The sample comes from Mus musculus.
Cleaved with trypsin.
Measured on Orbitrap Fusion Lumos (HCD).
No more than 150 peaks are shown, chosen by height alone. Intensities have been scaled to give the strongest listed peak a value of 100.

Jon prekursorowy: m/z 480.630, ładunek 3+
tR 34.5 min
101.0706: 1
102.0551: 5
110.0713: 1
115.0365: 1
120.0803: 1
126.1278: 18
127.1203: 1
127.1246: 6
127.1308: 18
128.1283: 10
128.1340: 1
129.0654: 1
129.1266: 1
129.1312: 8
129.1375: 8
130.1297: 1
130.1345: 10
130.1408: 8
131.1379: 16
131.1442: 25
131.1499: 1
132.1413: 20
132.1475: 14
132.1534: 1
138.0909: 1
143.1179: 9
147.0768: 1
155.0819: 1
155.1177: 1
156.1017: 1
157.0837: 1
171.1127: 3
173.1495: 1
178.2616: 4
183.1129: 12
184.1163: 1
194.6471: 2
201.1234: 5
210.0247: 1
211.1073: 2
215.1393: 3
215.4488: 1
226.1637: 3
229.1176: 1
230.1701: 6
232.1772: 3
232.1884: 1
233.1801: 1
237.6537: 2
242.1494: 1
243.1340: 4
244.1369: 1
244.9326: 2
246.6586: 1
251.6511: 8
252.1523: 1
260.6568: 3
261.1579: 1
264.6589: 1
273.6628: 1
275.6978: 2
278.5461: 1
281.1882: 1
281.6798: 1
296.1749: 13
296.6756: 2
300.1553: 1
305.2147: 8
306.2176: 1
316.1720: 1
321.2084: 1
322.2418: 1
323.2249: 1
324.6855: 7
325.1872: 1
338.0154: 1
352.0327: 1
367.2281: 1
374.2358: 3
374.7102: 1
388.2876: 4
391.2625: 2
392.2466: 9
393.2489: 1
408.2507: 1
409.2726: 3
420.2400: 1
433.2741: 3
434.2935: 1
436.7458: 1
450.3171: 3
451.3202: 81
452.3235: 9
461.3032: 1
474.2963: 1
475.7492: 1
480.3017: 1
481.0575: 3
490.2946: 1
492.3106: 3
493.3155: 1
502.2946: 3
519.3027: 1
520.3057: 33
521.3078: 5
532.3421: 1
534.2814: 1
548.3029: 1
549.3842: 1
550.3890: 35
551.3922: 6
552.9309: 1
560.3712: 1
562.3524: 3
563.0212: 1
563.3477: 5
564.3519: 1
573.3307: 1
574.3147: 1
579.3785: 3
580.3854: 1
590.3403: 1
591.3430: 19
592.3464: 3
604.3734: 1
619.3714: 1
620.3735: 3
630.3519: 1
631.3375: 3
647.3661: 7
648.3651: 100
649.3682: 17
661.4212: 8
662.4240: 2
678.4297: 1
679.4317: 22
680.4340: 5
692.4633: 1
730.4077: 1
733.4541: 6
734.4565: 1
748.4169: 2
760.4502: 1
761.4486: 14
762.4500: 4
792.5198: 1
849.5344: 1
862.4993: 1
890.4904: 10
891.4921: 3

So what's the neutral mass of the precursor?
1438.868 Da, where the mass equals 3 times (m/z − 1.00728).

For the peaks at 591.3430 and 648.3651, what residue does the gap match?
Gap 57.0221: glycine (G), residue mass 57.0215.

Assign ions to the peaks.
451.3202: y1, 226.1637: y1++, 550.3890: y2, 275.6978: y2++, 679.4317: y3, 792.5198: y4, 849.5344: y5, 392.2466: b1, 520.3057: b2, 591.3430: b3, 648.3651: b4, 761.4486: b5, 890.4904: b6, 434.2935: y1-NH3, 661.4212: y3-H2O, 502.2946: b2-H2O, 573.3307: b3-H2O, 574.3147: b3-NH3, 630.3519: b4-H2O, 631.3375: b4-NH3, 492.3106: a2, 563.3477: a3, 620.3735: a4, 733.4541: a5, 862.4993: a6, 129.0654: int(AG), 143.1179: int(GI-CO), 171.1127: int(GI), 201.1234: int(EV-CO), 211.1073: int(EV-H2O), 215.1393: int(IE-CO), 229.1176: int(EV), 242.1494: int(AGI), 243.1340: int(IE), 300.1553: int(GIE), 101.0706: imm. Q, 102.0551: imm. E, 305.2147: whole tag, 126.1278: reporter ion, 127.1203: reporter ion, 127.1246: reporter ion, 127.1308: reporter ion, 128.1283: reporter ion, 128.1340: reporter ion, 129.1266: reporter ion, 129.1312: reporter ion, 129.1375: reporter ion, 130.1297: reporter ion, 130.1345: reporter ion, 130.1408: reporter ion, 131.1379: reporter ion, 131.1442: reporter ion, 131.1499: reporter ion, 132.1413: reporter ion, 132.1475: reporter ion, 132.1534: reporter ion, 244.1369: int(IE) iso1, 306.2176: whole tag iso1, 393.2489: b1 iso1, 452.3235: y1 iso1, 493.3155: a2 iso1, 521.3078: b2 iso1, 551.3922: y2 iso1, 564.3519: a3 iso1, 592.3464: b3 iso1, 649.3682: b4 iso1, 662.4240: y3-H2O iso1, 680.4340: y3 iso1, 734.4565: a5 iso1, 762.4500: b5 iso1, 891.4921: b6 iso1

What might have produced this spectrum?
(tmtpro)-SQAGIEVK(tmtpro)
Estimated confidence: high